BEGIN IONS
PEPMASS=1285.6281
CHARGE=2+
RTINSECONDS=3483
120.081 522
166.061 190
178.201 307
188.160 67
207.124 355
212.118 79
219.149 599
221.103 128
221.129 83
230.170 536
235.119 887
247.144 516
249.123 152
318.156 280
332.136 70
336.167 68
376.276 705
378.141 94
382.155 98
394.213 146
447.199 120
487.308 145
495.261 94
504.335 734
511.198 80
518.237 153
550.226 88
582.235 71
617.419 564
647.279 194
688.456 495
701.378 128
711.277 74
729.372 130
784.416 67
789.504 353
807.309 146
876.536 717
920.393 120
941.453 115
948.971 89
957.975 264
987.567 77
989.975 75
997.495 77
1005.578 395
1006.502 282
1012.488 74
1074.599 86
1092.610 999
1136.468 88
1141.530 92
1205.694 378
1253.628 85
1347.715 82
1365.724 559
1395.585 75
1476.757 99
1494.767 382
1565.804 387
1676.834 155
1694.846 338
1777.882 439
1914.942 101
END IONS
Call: FVFTPHM(ox)EAEC(cam)LSESTALQK(tmt), 99%
PTMs: oxidation on M7, carbamidomethylation on C11 and a TMT 6/10/11-plex tag on K20
Calculated monoisotopic mass: 2569.2396 Da
Precursor error: +0.8 ppm
Share of listed intensity explained: 85%
Backbone bonds with an ion: 18 of 19
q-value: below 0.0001
Protein's organism: Mus musculus
Fragment annotation: 120.08 = immonium F, 207.12 = internal-PH-CO, 219.15 = a2, 221.13 = internal-FT-CO, 230.17 = cleaved tag, 235.12 = internal-PH, 247.14 = b2, 249.12 = internal-FT, 318.16 = internal-TPH-H2O, 336.17 = internal-TPH, 376.28 = y1, 382.16 = internal-PHM(ox), 394.21 = b3, 487.31 = y2-NH3, 495.26 = b4, 504.34 = y2, 511.20 = internal-PHM(ox)E, 582.24 = internal-PHM(ox)EA, 617.42 = y3, 688.46 = y4, 701.38 = a6, 711.28 = internal-PHM(ox)EAE, 729.37 = b6, 789.50 = y5, 876.54 = y6, 941.45 = b8-CH4SO, 957.98 = y15-CH4SO²⁺, 987.57 = y7-H2O, 989.98 = y15²⁺, 1005.58 = y7, 1012.49 = b9-CH4SO, 1074.60 = y8-H2O, 1092.61 = y8, 1141.53 = b10-CH4SO, 1205.69 = y9, 1253.63 = precursor-CH4SO²⁺, 1347.72 = y10-H2O, 1365.72 = y10, 1476.76 = y11-H2O, 1494.77 = y11, 1565.80 = y12, 1676.83 = y13-H2O, 1694.85 = y13, 1777.88 = y14-CH4SO, 1914.94 = y15-CH4SO

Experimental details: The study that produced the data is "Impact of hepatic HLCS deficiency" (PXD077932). Sample origin: Mus musculus. The protein sample was treated with trypsin for digestion. Recorded with HCD fragmentation (instrument: Orbitrap Fusion Lumos).